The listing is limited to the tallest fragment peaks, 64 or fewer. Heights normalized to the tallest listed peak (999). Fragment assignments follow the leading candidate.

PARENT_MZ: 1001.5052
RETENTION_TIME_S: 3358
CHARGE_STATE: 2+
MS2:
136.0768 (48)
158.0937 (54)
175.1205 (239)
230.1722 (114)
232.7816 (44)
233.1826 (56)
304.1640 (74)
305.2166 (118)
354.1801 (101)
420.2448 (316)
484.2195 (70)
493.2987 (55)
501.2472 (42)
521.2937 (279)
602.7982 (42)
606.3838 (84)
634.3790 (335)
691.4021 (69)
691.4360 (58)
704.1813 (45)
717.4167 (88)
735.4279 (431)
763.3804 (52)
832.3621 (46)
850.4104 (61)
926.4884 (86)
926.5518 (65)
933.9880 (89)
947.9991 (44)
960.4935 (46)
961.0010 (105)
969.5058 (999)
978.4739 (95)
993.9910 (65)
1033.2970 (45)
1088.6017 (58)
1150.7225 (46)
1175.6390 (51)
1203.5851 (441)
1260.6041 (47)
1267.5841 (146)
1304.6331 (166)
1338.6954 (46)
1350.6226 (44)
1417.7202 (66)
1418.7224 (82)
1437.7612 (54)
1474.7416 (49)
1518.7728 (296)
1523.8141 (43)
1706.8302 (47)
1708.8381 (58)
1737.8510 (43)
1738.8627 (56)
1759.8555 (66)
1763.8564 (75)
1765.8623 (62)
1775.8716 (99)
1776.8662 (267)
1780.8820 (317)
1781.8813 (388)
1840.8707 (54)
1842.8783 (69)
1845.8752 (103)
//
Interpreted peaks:
- 175.1205: y1
- 304.1640: y2
- 1267.5841: y10
- 420.2448: b1
- 521.2937: b2
- 634.3790: b3
- 735.4279: b4
- 1088.6017: b7
- 1175.6390: b8
- 1338.6954: b9
- 1437.7612: b10
- 158.0937: y1-NH3
- 501.2472: y4-CH4SO
- 763.3804: y6-CH4SO
- 850.4104: y7-CH4SO
- 978.4739: y8-CH4SO
- 1203.5851: y10-CH4SO
- 1304.6331: y11-CH4SO
- 1350.6226: y11-H2O
- 1417.7202: y12-CH4SO
- 1518.7728: y13-CH4SO
- 717.4167: b4-H2O
- 493.2987: a2
- 606.3838: a3
- 969.5058: precursor-CH4SO²⁺
- 354.1801: int(PQQ)
- 136.0768: imm. Y
- 305.2166: whole tag
- 1418.7224: y12-CH4SO+i
Best candidate: [TMTpro]-DTITPQQSYVNM[Oxidation]ER, probability 99%
PTMs: a TMTpro tag on the N-terminus and oxidation on M12; Formula: C78[13C]7H137N21[15N]2O30S; Calculated mass: 2000.9798 Da; Matched intensity: 62%; Backbone bonds with an ion: 10 of 13; Order taken from the database: P5-Q7, N11-M12

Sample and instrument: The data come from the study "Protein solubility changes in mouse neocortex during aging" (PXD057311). Organism(s): Mus musculus. Experimental condition: run type: fraction series; material: neocortex; fraction: basic pH fraction 42. The protease used was trypsin. MS/MS on Orbitrap Exploris 480, fragmentation by HCD.